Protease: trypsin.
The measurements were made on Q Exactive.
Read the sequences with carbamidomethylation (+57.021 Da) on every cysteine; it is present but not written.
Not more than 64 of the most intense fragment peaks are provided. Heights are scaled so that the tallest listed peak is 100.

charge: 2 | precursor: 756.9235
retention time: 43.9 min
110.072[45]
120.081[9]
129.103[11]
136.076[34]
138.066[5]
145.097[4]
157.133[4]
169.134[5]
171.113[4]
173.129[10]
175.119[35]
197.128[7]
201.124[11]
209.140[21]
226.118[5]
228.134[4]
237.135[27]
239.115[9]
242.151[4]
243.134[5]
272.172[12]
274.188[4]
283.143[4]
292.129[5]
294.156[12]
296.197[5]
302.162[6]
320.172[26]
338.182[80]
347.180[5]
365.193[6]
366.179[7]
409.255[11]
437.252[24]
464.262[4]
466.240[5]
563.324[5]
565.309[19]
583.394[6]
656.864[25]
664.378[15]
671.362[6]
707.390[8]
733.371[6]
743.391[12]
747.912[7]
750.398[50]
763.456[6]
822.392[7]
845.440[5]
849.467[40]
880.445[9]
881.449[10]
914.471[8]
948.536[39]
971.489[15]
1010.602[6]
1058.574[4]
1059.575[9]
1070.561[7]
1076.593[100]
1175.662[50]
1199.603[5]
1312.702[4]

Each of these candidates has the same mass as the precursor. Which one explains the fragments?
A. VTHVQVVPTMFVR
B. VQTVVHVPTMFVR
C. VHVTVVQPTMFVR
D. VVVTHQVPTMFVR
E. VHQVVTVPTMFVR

The peptide is VTHVQVVPTMFVR (A). Per candidate, the matched b and y ions number 14 for A, 8 for B, 8 for C, 7 for D and 11 for E.

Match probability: 99%
Assigned peaks: y1 (175.12), y2 (274.19), y6 (750.40), y7 (849.47), y8 (948.54), y9 (1076.59), y10 (1175.66), y11^2 (656.86), y12^2 (707.39), b2 (201.12), b3 (338.18), b4 (437.25), b5 (565.31), b6 (664.38), y6-NH3 (733.37), y9-H2O (1058.57), y9-NH3 (1059.58), b3-H2O (320.17), a2 (173.13), a4 (409.26), parent-H2O^2 (747.91), int(VP-CO) (169.13), int(VP) (197.13), int(HV-CO) (209.14), int(VQ) (228.13), int(HV) (237.14), int(TH) (239.12), int(VVP) (296.20), int(HVQ) (365.19), int(HVQV) (464.26), int(THVQ) (466.24), Imm-H (110.07), Imm-F (120.08)